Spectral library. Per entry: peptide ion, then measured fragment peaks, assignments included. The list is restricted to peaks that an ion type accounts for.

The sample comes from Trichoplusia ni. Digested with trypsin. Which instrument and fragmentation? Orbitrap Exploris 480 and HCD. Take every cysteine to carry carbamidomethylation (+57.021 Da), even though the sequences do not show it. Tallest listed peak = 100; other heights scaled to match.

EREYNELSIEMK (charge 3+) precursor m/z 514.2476
	129.102 ; intensité 100 y1-H2O
	130.086 ; intensité 24 y1-NH3
	136.076 ; intensité 14 imm(Y)
	147.113 ; intensité 49 y1
	278.154 ; intensité 23 y2
	389.186 ; intensité 23 y3-H2O
	520.280 ; intensité 9 y4
	578.254 ; intensité 9 b4
	607.311 ; intensité 53 y5
	692.297 ; intensité 29 b5
	720.393 ; intensité 20 y6
	793.349 ; intensité 12 a6
	804.314 ; intensité 12 b6-NH3
	821.346 ; intensité 38 b6
Certainty: confident, 99%

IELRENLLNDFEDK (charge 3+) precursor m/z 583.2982
	120.081 ; intensité 42 imm(F)
	129.102 ; intensité 73 y1-H2O
	130.086 ; intensité 12 y1-NH3
	147.113 ; intensité 17 y1
	215.139 ; intensité 28 a2
	243.134 ; intensité 24 b2
	262.139 ; intensité 49 y2
	373.171 ; intensité 23 y3-H2O
	377.145 ; intensité 11 int NDF
	378.205 ; intensité 17 b6^2
	391.182 ; intensité 15 y3
	434.749 ; intensité 17 b7^2
	513.280 ; intensité 13 int LREN
	538.250 ; intensité 21 y4
	653.281 ; intensité 37 y5
	744.878 ; intensité 14 y12-NH3^2
	750.296 ; intensité 17 y6-NH3
	753.386 ; intensité 31 y12^2
	753.885 ; intensité 41 y12^2 isotope
	755.403 ; intensité 100 b6
	767.320 ; intensité 72 y6
	817.906 ; intensité 34 y13^2
	818.402 ; intensité 61 y13^2 isotope
	840.496 ; intensité 41 a7
	868.488 ; intensité 76 b7
	880.406 ; intensité 23 y7
Certainty: confident, 99%